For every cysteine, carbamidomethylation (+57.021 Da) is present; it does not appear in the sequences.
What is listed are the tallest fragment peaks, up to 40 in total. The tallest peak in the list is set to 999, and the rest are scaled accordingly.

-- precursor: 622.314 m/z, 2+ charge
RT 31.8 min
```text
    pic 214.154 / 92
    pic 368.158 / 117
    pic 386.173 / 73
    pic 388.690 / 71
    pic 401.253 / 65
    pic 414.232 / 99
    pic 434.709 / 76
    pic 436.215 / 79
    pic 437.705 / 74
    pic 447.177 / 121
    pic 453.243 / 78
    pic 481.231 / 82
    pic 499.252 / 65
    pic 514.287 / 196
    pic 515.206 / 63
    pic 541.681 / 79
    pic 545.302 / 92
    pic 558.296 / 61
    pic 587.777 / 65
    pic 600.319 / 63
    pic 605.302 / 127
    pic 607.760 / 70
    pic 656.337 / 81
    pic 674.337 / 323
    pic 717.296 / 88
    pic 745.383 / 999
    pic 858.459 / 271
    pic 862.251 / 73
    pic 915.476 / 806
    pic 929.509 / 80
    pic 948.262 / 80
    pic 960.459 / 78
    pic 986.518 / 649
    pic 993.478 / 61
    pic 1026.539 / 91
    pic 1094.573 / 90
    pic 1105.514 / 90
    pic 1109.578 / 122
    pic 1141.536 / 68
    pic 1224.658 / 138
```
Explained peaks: 545.302 [y4] | 674.337 [y5 +E] | 745.383 [y6 +A] | 858.459 [y7 +I] | 915.476 [y8 +G] | 986.518 [y9 +A] | 386.173 [b4] | 499.252 [b5 +I] | 656.337 [y5-H2O] | 368.158 [b4-H2O] | 481.231 [b5-H2O]
Interpretation: EQAGIAELQER - 0.99
Chemical formula: C51H86N16O20; Theoretical neutral mass: 1242.6204 Da; Share of listed intensity explained: 58%; Measured neutral mass: 1242.613 Da; Order not shown by the fragments: E1-Q2, L8-R11

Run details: Digestion was done with trypsin. Data acquired on timsTOF Pro.